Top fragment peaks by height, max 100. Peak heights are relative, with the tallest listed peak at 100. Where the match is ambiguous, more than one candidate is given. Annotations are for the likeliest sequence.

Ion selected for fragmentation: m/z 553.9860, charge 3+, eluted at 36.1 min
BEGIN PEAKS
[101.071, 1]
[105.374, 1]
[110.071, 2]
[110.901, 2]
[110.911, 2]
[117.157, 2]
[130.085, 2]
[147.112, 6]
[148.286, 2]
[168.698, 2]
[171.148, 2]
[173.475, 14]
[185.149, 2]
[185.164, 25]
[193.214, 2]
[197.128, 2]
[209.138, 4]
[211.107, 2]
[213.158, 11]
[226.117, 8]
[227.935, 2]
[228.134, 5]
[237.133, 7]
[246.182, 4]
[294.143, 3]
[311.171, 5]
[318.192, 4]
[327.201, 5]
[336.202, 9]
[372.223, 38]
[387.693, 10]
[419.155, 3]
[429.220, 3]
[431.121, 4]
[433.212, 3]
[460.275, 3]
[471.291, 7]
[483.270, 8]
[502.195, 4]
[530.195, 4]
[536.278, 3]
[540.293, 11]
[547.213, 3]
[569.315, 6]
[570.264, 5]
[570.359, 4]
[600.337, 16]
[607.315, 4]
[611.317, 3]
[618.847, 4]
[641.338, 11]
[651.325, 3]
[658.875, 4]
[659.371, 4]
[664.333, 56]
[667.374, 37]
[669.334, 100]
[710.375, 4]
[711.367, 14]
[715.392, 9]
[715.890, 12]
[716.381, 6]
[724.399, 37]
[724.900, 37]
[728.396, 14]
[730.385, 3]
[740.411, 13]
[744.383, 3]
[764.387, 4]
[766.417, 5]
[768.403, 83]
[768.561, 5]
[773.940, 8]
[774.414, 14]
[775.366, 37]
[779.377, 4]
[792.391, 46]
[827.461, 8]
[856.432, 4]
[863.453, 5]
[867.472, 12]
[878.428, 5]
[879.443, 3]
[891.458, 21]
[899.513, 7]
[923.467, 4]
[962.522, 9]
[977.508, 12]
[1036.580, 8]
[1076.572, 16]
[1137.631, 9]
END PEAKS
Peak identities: y1 +K = 147.112 | y3 +PQ = 372.223 | y4 +V = 471.291 | y5 +V = 570.359 | y8 +TEV = 899.513 | y9 +H = 1036.580 | y10 +T = 1137.631 | y10^2 = 569.315 | y11^2 +V = 618.847 | y12^2 +P = 667.374 | y13^2 +N = 724.399 | y14^2 +V = 773.940 | b2 +IV = 213.158 | b3 +N = 327.201 | y1-NH3 = 130.085 | y13-H2O^2 = 715.392 | y13-NH3^2 = 715.890 | a2 = 185.164 | int VNP = 311.171 | int PVTHT = 536.278 | imm. Q = 101.071 | imm. H = 110.071 | y13^2 iso1 = 724.900
Call: IVNPVTHTEVVVPQK [99%]
PTMs: none; Chemical formula: C75H126N20O22; Mass error: +0.4 ppm; Share of listed intensity explained: 29%; Protein: Translation initiation factor eIF4G (tif471, B6JZC5); Position in protein: 400-414; Organism: Schizosaccharomyces japonicus; Measured neutral mass: 1658.936 Da
Probably mixed in: HVVFGEVVQGM(ox)DVVK (3+), giving b2 = 237.133 | y2 = 246.182 | b3 = 336.202 | y4 = 460.275 | b4 = 483.270 | b5 = 540.293 | y6 = 664.333 | b6 = 669.334 | b7 = 768.403 | y7 = 792.391 | b8 = 867.472 | y8 = 891.458

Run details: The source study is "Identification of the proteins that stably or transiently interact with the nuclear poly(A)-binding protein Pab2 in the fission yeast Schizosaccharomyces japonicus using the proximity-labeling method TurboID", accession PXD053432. Sample species: Schizosaccharomyces japonicus. Sample details: material: vegetative cells; genotype: Pab2-TurboID fusion; treatment: bait: Pab2-TurboID proximity labeling; extract: streptavidin enrichment of biotinylated proteins. Digestion protease: trypsin. How were the spectra acquired? On Orbitrap Fusion, using HCD.